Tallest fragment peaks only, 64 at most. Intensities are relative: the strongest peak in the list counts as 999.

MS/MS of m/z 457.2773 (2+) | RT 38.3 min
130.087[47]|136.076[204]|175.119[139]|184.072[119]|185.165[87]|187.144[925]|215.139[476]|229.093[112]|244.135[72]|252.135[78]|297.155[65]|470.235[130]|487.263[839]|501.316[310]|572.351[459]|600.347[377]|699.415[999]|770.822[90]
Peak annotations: 699.415 [y6], 187.144 [a2], 487.263 [y4], 215.139 [b2], 600.347 [y5], 175.119 [y1], 470.235 [y4-NH3], 244.135 [y4++]
ID: TLVIPQSR
Assignment confidence: 0.99
Modified residues: none | Calculated mass: 912.5393 Da | Precursor mass error: +0.9 ppm | Protein: Titin (Ttn, A2ASS6) | Position in protein: 17969-17976 | Organism: Mus musculus | Observed mass: 912.540 Da | Cleavage: one end was not made by the enzyme | Residues whose order the peaks leave open: T1-L2, P5-S7

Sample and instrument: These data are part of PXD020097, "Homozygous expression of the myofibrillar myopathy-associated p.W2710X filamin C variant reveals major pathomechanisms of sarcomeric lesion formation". Sample species: Mus musculus. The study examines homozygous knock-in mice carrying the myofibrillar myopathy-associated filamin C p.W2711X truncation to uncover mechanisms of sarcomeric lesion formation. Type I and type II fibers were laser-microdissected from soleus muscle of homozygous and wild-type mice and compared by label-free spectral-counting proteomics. Sample details: material: soleus muscle fiber sarcoplasm, laser-microdissected; extract: tryptic digest. enzyme=trypsin. For these measurements the instrument was Q Exactive.